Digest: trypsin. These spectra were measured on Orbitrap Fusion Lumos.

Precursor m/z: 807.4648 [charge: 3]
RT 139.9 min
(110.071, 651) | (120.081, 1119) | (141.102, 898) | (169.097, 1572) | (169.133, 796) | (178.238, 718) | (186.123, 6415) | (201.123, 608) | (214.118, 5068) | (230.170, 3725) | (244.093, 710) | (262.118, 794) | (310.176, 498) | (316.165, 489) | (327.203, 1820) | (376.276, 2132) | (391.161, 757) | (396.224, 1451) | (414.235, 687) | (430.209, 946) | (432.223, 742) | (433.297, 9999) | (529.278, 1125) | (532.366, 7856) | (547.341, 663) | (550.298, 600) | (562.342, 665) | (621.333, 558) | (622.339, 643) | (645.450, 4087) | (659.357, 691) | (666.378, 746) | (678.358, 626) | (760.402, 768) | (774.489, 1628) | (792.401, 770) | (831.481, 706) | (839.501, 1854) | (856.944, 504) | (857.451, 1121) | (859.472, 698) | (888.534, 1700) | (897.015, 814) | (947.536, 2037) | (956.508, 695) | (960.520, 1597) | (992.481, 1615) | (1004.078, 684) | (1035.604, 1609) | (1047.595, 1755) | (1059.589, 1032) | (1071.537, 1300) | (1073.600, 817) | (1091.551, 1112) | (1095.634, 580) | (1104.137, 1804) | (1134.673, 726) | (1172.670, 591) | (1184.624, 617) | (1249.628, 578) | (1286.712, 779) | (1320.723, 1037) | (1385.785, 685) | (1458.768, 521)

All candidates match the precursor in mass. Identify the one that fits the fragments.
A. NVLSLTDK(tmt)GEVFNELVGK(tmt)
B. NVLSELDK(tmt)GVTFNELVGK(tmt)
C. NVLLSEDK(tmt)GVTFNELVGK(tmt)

Select A (NVLSLTDK(tmt)GEVFNELVGK(tmt)). Looking at matched b and y ions, we get 19 for A, 14 for B and 13 for C.

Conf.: 99%
Peak identities: 120.081 (imm(F)), 186.123 (a2+), 201.123 (int LS), 214.118 (b2+), 230.170 (whole tag), 244.093 (int NE), 262.118 (int FN), 310.176 (b3-NH3+), 327.203 (b3+), 376.276 (y1+), 391.161 (int FNE), 396.224 (b4-H2O+), 414.235 (b4+), 433.297 (y2+), 532.366 (y3+), 645.450 (y4+), 659.357 (int DK(tmt)GE), 774.489 (y5+), 839.501 (y11++), 888.534 (y6+), 897.015 (y12++), 947.536 (y13++), 1004.078 (y14++), 1035.604 (y7+), 1047.595 (y15++), 1095.634 (y16-NH3++), 1104.137 (y16++), 1134.673 (y8+), 1286.712 (b10+), 1385.785 (b11+)